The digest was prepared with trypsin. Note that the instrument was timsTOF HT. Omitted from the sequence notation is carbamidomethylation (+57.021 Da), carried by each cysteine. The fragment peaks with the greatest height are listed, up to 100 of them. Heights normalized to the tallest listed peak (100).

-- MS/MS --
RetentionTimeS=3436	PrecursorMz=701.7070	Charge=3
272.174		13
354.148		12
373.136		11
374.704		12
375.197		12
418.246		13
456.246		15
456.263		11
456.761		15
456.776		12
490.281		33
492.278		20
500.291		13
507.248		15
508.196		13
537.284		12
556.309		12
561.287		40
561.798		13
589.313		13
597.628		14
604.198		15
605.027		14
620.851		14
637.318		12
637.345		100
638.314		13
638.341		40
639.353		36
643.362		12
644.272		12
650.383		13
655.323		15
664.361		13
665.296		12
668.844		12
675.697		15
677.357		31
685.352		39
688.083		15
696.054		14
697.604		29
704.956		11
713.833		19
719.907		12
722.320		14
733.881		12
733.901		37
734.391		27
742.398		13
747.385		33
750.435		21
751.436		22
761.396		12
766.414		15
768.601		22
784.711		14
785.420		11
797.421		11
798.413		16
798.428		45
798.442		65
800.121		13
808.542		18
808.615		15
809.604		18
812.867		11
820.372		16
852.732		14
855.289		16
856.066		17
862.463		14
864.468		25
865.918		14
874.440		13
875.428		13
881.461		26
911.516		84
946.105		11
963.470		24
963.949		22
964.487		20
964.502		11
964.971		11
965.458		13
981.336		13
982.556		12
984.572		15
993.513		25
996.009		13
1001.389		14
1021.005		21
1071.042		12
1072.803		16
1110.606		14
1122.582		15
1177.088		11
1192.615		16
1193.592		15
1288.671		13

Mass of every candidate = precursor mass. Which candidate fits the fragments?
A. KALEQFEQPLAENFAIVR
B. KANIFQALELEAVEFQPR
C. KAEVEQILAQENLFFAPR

Answer: C

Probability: 0.99
Marked peaks: 272.174: y2; 456.263: b8++; 490.281: y4; 561.287: y9++; 637.345: y5; 668.844: b12-NH3++; 677.357: b12++; 685.352: b6; 733.901: b13++; 750.435: y6; 798.428: b14-H2O++; 798.442: b7; 864.468: y7; 911.516: b8; 982.556: b9; 993.513: y8; 1110.606: b10; 1192.615: y10; 1288.671: y11-NH3